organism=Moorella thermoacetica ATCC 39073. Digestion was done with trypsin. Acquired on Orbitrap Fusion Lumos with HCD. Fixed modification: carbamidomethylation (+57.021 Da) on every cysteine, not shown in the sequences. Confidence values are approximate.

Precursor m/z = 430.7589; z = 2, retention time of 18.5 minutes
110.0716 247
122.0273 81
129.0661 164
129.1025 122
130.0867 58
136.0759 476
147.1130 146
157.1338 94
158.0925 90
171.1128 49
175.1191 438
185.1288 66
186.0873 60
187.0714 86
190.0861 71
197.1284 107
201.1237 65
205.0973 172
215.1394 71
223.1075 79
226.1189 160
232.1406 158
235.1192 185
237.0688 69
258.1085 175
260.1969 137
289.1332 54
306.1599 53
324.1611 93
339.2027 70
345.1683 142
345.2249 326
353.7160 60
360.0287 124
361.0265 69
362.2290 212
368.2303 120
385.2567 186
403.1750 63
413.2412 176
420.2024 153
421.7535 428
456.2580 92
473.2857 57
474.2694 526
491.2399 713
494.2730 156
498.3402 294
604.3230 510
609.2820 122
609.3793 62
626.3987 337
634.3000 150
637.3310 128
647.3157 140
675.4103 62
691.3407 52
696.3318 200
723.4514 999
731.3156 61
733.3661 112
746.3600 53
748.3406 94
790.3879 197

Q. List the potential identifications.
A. HPQLPIR (very strong, 99%)

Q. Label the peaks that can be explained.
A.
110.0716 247 immonium H
122.0273 81 unknown
129.0661 164 unknown
129.1025 122 unknown
130.0867 58 unknown
136.0759 476 unknown
147.1130 146 unknown
157.1338 94 unknown
158.0925 90 y1-NH3
171.1128 49 unknown
175.1191 438 y1
185.1288 66 unknown
186.0873 60 unknown
187.0714 86 unknown
190.0861 71 unknown
197.1284 107 unknown
201.1237 65 unknown
205.0973 172 unknown
215.1394 71 unknown
223.1075 79 unknown
226.1189 160 unknown
232.1406 158 unknown
235.1192 185 b2
237.0688 69 unknown
258.1085 175 unknown
260.1969 137 unknown
289.1332 54 unknown
306.1599 53 unknown
324.1611 93 unknown
339.2027 70 internal PQL
345.1683 142 b3-H2O
345.2249 326 unknown
353.7160 60 y6-NH3++
360.0287 124 unknown
361.0265 69 unknown
362.2290 212 y6++
368.2303 120 y3-NH3
385.2567 186 y3
403.1750 63 unknown
413.2412 176 unknown
420.2024 153 unknown
421.7535 428 precursor-H2O++
456.2580 92 unknown
473.2857 57 unknown
474.2694 526 unknown
491.2399 713 unknown
494.2730 156 unknown
498.3402 294 y4
604.3230 510 unknown
609.2820 122 unknown
609.3793 62 unknown
626.3987 337 y5
634.3000 150 unknown
637.3310 128 unknown
647.3157 140 unknown
675.4103 62 unknown
691.3407 52 unknown
696.3318 200 unknown
723.4514 999 y6
731.3156 61 unknown
733.3661 112 unknown
746.3600 53 unknown
748.3406 94 unknown
790.3879 197 unknown
Likely also present: AGEIANMR, 2+, precursor 431.22. Ions: b2 129.07, b3 258.11, y2 306.16, y3 420.20, y4 491.24, y5 604.32, y6 733.37, y7 790.39